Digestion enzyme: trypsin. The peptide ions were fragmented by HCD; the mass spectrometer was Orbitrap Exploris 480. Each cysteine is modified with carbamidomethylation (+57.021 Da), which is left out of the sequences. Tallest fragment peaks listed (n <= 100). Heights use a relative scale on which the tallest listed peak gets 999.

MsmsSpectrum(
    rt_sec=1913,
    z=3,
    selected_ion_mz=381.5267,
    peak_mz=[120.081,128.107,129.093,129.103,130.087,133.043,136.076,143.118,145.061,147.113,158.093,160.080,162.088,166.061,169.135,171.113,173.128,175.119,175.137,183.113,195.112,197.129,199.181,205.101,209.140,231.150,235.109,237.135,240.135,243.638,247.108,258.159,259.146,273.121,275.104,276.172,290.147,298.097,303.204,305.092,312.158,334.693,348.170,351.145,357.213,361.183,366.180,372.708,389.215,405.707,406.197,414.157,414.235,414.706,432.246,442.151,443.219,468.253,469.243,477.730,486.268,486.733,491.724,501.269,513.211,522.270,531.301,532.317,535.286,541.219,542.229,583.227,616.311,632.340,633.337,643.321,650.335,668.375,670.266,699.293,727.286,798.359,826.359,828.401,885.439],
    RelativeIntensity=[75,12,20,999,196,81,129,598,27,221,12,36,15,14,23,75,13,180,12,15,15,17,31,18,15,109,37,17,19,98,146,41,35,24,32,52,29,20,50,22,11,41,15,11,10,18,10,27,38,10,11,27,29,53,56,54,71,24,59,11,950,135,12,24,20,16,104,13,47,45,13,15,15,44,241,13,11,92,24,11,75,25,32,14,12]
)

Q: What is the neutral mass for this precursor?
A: 1141.558 Da. Working: subtract the proton mass 1.00728 from the m/z, then multiply by 3.

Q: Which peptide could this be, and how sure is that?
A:
1. GLSGCHVEGVK | 99%

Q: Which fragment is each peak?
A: 129.103 [y1-H2O] | 130.087 [y1-NH3] | 133.043 [immonium C(cam)] | 143.118 [a2] | 147.113 [y1] | 171.113 [b2] | 240.135 [b3-H2O] | 303.204 [y3] | 305.092 [int. SGC] | 334.693 [y6++] | 348.170 [int. HVE-H2O] | 366.180 [int. HVE] | 406.197 [y7-NH3++] | 414.235 [y4-H2O] | 414.706 [y7++] | 432.246 [y4] | 442.151 [int. SGCH] | 443.219 [y8++] | 477.730 [y9-H2O++] | 486.733 [y9++] | 668.375 [y6] | 828.401 [y7]

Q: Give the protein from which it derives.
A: Juvenile hormone binding protein (an0128, Q402D8), residues 82 to 92.

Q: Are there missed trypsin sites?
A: None were missed.